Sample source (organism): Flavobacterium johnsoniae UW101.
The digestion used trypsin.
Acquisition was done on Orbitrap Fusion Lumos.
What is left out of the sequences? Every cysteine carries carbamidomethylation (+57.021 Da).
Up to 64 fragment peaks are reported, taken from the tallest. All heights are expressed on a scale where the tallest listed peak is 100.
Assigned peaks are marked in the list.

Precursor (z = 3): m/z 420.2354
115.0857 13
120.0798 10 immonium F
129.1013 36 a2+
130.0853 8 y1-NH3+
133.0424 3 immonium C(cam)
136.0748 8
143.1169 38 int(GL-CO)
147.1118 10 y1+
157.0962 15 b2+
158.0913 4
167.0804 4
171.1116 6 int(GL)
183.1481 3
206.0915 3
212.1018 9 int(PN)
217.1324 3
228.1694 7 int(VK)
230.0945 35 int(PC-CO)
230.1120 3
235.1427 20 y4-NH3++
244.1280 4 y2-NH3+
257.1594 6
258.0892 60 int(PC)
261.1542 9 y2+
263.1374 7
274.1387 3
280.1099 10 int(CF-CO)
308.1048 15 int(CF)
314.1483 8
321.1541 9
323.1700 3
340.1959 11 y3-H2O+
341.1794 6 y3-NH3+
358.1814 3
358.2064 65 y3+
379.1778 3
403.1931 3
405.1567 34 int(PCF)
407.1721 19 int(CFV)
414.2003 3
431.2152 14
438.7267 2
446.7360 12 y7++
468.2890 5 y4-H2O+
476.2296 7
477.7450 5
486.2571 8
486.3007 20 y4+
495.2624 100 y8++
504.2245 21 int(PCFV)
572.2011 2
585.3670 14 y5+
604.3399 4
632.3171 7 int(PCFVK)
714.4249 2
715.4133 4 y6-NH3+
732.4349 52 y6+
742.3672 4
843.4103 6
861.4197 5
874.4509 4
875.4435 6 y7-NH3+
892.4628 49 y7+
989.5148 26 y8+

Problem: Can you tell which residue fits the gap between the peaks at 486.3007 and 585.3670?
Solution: Observed difference: 99.0663. Matching residue: valine (V). Residue mass: 99.0684.

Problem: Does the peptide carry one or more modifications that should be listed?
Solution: None.

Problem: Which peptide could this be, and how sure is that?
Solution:
1) VGLPCFVKPNK (0.99)